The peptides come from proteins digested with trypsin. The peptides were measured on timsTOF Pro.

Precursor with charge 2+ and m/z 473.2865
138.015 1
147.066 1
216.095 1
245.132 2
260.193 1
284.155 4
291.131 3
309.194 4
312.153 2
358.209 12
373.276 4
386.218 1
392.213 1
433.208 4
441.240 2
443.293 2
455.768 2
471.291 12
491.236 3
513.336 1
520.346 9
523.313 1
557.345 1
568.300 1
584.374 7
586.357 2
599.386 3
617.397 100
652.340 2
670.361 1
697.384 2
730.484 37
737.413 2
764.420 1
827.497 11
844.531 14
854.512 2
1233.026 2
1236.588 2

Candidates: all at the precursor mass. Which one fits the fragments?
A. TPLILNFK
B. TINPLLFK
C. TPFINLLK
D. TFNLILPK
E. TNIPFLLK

TNIPFLLK, listed as E. For the b and y ions, the match counts are 1 for A, 3 for B, 3 for C, 1 for D and 7 for E.

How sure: 0.99
Assigned peaks:
617.40: y5
730.48: y6
844.53: y7
471.29: internal IPFL
358.21: internal IPF
827.50: y7-17
520.35: y4
373.28: y3
312.15: b3-17
216.10: b2
260.19: y2